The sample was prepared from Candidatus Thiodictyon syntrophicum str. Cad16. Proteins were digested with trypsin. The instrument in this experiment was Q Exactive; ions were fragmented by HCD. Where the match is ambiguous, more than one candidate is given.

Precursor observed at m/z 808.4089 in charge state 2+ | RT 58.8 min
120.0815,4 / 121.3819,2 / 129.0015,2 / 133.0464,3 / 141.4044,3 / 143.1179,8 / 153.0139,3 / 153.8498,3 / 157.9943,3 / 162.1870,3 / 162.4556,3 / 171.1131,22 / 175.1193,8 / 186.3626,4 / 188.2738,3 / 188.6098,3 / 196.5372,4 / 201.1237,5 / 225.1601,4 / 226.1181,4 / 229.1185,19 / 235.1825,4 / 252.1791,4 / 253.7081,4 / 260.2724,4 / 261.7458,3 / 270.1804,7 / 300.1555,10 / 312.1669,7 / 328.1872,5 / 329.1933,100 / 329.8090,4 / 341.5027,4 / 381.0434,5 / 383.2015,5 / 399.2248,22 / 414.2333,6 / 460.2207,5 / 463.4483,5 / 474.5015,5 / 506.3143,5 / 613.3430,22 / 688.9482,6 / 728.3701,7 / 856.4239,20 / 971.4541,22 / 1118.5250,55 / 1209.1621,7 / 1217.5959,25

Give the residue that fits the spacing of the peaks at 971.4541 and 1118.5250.
The gap comes to 147.0709. The residue that fits is phenylalanine (F), residue mass 147.0684.

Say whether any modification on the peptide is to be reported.
Nope.

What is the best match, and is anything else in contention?
VAVEVFDQDGGAVPGR (almost certain, 99%)

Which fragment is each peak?
ion	m/z
y1	175.1193
y3	329.1933
y7	613.3430
y8	728.3701
y9	856.4239
y10	971.4541
y11	1118.5250
y12	1217.5959
b2	171.1131
b3	270.1804
b4	399.2248
y3-NH3	312.1669
a2	143.1179
VE-CO internal	201.1237
VE internal	229.1185
AVE internal	300.1555
VEV internal	328.1872
F immonium	120.0815

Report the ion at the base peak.
The identity of the m/z 329.1933 peak is y3: the last 3 residues (PGR), charge 1+.

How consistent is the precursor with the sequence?
Theory gives m/z 808.4074; the error is then +1.9 ppm.